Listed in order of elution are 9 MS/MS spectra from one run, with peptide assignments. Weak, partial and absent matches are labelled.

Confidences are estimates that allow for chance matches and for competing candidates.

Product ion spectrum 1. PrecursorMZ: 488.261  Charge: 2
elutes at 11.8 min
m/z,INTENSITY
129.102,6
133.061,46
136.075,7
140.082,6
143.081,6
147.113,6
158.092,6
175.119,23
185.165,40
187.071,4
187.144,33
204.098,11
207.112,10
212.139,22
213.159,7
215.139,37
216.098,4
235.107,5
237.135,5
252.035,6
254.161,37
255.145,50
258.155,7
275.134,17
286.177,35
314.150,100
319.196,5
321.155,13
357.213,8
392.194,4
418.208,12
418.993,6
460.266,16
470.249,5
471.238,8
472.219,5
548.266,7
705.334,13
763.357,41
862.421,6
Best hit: LVSQNDTAK
ID confidence: 75%
Not ruled out: none of these [25%]
Peak annotations:
147.11	y1
319.20	y3
548.27	y5
763.36	y7
862.42	y8
213.16	b2
129.10	y1-H2O
185.17	a2

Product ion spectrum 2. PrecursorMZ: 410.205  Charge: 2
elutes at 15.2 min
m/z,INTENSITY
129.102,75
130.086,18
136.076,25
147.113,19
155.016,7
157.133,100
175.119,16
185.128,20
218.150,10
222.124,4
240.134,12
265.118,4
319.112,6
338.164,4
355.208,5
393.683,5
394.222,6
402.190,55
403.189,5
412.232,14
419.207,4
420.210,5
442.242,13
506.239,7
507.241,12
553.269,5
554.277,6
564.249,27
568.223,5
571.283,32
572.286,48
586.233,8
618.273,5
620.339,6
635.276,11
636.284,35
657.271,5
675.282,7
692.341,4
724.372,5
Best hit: AIESPM[+15.9949]R
ID confidence: 60%
Not ruled out: none of these [40%]
Peak annotations:
175.12	y1
419.21	y3
506.24	y4
635.28	y5
185.13	b2
355.21	y3-CH4SO
442.24	y4-CH4SO
571.28	y5-CH4SO
157.13	a2

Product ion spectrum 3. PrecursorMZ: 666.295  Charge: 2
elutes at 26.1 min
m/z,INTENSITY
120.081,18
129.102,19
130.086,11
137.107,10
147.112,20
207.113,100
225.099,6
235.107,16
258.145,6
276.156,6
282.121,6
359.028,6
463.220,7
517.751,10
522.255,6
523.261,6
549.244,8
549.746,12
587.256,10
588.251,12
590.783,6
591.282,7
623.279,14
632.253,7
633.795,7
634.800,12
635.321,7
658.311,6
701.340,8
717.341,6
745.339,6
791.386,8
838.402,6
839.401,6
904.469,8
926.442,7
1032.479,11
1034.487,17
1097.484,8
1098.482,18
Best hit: SFGDSHIYM[+15.9949]EK as its M+2 isotope
ID confidence: 55%
Not ruled out: none of these [45%]
Peak annotations:
147.11	y1
276.16	y2
235.11	b2
129.10	y1-H2O
130.09	y1-NH3
258.15	y2-H2O
522.26	y4-CH4SO
207.11	a2
120.08	imm. F
523.26	y4-CH4SO 13C

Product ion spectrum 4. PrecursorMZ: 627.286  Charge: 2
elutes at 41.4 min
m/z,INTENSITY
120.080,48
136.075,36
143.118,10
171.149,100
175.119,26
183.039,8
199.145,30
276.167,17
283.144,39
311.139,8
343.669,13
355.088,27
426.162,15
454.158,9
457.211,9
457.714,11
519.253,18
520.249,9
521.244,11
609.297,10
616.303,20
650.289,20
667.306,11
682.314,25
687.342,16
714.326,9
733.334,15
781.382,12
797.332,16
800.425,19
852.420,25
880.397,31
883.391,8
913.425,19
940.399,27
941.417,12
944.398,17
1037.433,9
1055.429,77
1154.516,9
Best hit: VVDGSEFD[-18.0106]EFK
ID confidence: 55%
Not ruled out: VVDGSEFDE[-18.0106]FK [20%]; none of these [25%]
The site of the modification is ambiguous.
Peak annotations (top candidate):
520.25	y4
667.31	y5
883.39	y7
940.40	y8
1055.43	y9
1154.52	y10
199.15	b2
650.29	y5-NH3
1037.43	y9-H2O
171.15	a2
120.08	imm. F

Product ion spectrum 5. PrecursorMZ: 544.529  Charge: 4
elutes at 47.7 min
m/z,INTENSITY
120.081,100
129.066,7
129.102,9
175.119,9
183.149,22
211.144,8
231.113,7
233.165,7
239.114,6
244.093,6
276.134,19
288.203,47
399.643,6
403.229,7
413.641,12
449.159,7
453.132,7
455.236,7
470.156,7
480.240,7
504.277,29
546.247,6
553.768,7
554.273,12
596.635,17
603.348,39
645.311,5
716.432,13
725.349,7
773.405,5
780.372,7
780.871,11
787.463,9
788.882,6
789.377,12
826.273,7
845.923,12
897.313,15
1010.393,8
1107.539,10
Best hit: GAFLPLQDQVFADKEHFGR
ID confidence: 90%
Matched intensity: 36% | Species: Legionella pneumophila
Peak annotations:
175.12	y1
645.31	y5
773.41	y6
480.24	y8^2
553.77	y9^2
788.88	y13^2
129.07	b2
276.13	b3
780.37	y13-NH3^2
120.08	imm. F
780.87	y13-NH3^2 13C
789.38	y13^2 13C

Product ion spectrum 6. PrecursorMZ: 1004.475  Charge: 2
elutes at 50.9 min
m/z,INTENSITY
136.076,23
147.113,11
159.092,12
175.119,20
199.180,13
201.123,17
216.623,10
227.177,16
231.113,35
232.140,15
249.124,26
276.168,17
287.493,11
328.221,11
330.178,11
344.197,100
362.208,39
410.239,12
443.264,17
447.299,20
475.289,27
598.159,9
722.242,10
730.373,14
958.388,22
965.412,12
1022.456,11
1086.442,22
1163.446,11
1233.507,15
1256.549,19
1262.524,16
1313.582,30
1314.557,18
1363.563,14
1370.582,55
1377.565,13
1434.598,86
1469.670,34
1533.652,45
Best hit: FTIIVGGSFGAGNYAM[+15.9949]C[+71.0371]GR
ID confidence: 70%
Not ruled out: none of these [30%]
Peak annotations:
175.12	y1
232.14	y2
958.39	y8
1086.44	y10
1233.51	y11
1377.57	y13
1434.60	y14
1533.65	y15
249.12	b2
362.21	b3
475.29	b4
1256.55	y12-CH4SO
1370.58	y14-CH4SO
231.11	b2-H2O
344.20	b3-H2O
447.30	a4
199.18	II-CO internal
227.18	II internal
328.22	TII internal
136.08	imm. Y

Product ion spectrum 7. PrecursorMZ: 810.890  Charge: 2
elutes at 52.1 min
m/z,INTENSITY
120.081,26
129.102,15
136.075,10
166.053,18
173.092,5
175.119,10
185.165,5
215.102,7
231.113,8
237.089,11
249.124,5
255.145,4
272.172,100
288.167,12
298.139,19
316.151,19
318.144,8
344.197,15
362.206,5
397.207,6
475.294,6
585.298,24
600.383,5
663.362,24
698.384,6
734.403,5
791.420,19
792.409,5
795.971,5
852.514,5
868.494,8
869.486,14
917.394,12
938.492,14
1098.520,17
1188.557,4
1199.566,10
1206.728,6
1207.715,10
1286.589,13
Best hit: FTIIVGGSFGAGNYAM[+15.9949]
ID confidence: 90%
Matched intensity: 21% | Species: Legionella pneumophila
Peak annotations:
166.05	y1
237.09	y2
249.12	b2
362.21	b3
475.29	b4
173.09	y2-CH4SO
231.11	b2-H2O
344.20	b3-H2O
120.08	imm. F
136.08	imm. Y

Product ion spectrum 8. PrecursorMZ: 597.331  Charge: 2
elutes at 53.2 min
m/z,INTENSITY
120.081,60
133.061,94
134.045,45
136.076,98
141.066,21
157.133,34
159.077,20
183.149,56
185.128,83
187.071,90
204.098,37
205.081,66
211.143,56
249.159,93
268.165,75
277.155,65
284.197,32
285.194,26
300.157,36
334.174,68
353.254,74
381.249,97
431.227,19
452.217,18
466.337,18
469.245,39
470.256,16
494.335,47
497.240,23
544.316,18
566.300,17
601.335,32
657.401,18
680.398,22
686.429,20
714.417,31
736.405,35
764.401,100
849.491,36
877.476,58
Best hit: LYGYPIGIIAN
ID confidence: 99%
Matched intensity: 74% | Species: Legionella pneumophila
Peak annotations:
133.06	y1
204.10	y2
277.16	b2
334.17	b3
497.24	b4
764.40	b7
877.48	b8
187.07	y2-NH3
300.16	y3-NH3
470.26	y5-NH3
680.40	y7-NH3
249.16	a2
469.25	a4
736.41	a7
849.49	a8
157.13	IA-CO internal
183.15	PI-CO internal
185.13	IA internal
211.14	PI internal
268.17	PIG internal
284.20	IGI internal
381.25	PIGI internal
431.23	GYPI internal
494.34	PIGII internal
136.08	imm. Y

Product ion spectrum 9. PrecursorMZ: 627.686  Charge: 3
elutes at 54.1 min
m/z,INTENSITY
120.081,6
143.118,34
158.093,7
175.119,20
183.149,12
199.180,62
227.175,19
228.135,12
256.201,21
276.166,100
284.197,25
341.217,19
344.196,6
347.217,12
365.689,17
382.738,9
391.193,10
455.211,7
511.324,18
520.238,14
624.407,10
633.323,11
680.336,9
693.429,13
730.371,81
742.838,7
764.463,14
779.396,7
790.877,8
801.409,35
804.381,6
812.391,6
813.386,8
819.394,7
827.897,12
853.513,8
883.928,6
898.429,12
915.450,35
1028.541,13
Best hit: [+57.0215]-ILGLGLSAALNAPIEDTR
ID confidence: 65%
Not ruled out: none of these [35%]
Peak annotations:
175.12	y1
276.17	y2
391.19	y3
520.24	y4
633.32	y5
730.37	y6
365.69	y6^2
801.41	y7
915.45	y8
1028.54	y9
284.20	b2
341.22	b3
511.32	b5
624.41	b6
853.51	b9
158.09	y1-NH3
898.43	y8-NH3
693.43	b7-H2O
764.46	b8-H2O
143.12	a1
256.20	a2
228.14	LN internal
455.21	PIED internal

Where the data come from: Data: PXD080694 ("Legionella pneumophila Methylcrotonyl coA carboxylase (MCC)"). Species listed for the study: Legionella pneumophila subsp. pneumophila and Legionella pneumophila subsp. pneumophila str. Philadelphia 1. Conditions of this sample: strain: Philadelphia 1 (ATCC 33152); extract: StrepXT affinity purification, SDS-PAGE gel band. For digestion, trypsin was used. MS instrument: Orbitrap Exploris 240.